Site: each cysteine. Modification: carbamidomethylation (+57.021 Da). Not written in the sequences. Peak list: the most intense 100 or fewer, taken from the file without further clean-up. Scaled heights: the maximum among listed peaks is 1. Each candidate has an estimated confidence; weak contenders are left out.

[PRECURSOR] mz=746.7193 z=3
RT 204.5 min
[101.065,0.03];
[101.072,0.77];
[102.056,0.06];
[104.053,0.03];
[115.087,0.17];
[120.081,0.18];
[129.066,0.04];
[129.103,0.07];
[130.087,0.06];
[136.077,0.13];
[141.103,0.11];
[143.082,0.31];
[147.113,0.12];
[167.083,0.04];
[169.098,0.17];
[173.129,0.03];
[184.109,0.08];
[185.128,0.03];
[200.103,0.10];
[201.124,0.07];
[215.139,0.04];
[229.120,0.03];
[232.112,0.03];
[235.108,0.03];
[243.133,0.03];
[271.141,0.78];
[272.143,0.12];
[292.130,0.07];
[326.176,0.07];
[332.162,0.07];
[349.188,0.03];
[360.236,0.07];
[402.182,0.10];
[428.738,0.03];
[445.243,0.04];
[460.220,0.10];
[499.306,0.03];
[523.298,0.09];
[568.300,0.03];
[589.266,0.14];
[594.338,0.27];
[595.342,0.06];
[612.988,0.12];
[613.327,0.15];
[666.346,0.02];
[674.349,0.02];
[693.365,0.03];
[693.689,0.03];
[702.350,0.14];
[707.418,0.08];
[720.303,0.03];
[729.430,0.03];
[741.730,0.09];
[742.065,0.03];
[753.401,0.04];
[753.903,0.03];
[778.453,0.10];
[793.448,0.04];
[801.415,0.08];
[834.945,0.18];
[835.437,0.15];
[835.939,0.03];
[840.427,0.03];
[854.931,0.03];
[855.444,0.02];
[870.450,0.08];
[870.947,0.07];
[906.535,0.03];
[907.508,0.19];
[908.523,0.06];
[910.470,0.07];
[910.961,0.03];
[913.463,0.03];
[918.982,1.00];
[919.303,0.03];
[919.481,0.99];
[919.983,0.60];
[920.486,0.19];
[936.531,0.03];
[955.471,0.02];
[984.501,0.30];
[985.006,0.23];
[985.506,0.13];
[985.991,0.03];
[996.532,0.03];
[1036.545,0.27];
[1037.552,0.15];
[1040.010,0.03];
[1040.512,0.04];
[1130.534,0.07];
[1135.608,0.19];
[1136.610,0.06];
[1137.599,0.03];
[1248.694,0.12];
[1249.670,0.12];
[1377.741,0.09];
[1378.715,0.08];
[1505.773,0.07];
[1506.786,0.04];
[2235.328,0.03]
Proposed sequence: AAQMPAYQELVEEAIAYGRK - 0.99
Elemental formula: C99H156N26O31S
Precursor error: +9.4 ppm
Intensity explained: 82%
Backbone bonds with an ion: 17 of 19
Order not shown by the fragments: G18-R19
Assignments: 101.072: imm(Q), 102.056: imm(E), 104.053: imm(M), 115.087: a2+, 129.103: y1-H2O+, 130.087: y1-NH3+, 136.077: imm(Y), 141.103: int PA-CO, 143.082: b2+, 147.113: y1+, 169.098: int PA, 185.128: int AI, 200.103: int AQ, 201.124: int VE-CO, 215.139: int EL-CO, 229.120: int VE, 235.108: int AY, 243.133: int EL, 271.141: b3+, 272.143: b3+ 13C, 292.130: int YQ, 332.162: int PAY, 360.236: y3+, 402.182: b4+, 445.243: y8-H2O++, 460.220: int PAYQ, 523.298: y4+, 568.300: y10++, 589.266: int PAYQE, 594.338: y5+, 595.342: y5+ 13C, 702.350: int PAYQEL, 707.418: y6+, 753.401: y13++, 753.903: y13++ 13C, 778.453: y7+, 834.945: y14++, 870.450: y15++, 870.947: y15++ 13C, 907.508: y8+, 910.470: y16-NH3++, 918.982: y16++, 919.481: y16++ 13C, 919.983: y16++ 13C2, 920.486: y16++ 13C3, 984.501: y17++, 985.006: y17++ 13C, 985.506: y17++ 13C2, 1036.545: y9+, 1037.552: y9+ 13C, 1040.010: y18-NH3++, 1040.512: y18-NH3++ 13C, 1135.608: y10+, 1136.610: y10+ 13C, 1248.694: y11+, 1377.741: y12+, 1505.773: y13+, 1506.786: y13+ 13C

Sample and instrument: The sample was prepared from Homo sapiens. The sample: method: Q Exactive, LC-MS/MS. Precursor fragmentation: HCD.